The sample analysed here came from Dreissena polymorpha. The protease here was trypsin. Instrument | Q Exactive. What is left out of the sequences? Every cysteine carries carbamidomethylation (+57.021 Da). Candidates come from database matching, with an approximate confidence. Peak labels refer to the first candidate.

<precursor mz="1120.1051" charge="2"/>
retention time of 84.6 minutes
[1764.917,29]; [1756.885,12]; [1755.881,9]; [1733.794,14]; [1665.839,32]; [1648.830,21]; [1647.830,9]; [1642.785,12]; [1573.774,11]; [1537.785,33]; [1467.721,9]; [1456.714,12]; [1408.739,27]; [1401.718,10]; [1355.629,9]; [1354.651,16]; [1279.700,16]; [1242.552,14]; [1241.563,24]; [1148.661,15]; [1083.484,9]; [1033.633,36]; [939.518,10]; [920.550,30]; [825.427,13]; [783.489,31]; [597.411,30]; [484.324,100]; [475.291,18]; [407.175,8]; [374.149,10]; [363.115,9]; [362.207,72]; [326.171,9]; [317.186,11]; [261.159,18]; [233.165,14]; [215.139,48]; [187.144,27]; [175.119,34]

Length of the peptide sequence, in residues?
It contains 18 residues.

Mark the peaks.
175.119 y1 +R, 484.324 y4 +PVI, 597.411 y5 +I, 783.489 y6 +W, 920.550 y7 +H, 1033.633 y8 +L, 1148.661 y9 +D, 1279.700 y10 +M, 1408.739 y11 +E, 1537.785 y12 +E, 1665.839 y13 +Q, 1764.917 y14 +V, 215.139 b2 +TL, 362.207 b3 +F, 475.291 b4 +I, 1456.714 b12, 1642.785 b13 +W, 1755.881 b14 +I, 1647.830 y13-H2O, 1648.830 y13-NH3, 187.144 a2, 233.165 internal LF-CO, 261.159 internal LF, 1756.885 b14 M+1

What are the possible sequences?
TLFIVQEEMDLHWIPVIR (confident, 99%)

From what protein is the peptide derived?
Phosphoglycerate mutase (DPMN_164016, A0A9D4ESX3), residues 67 to 84.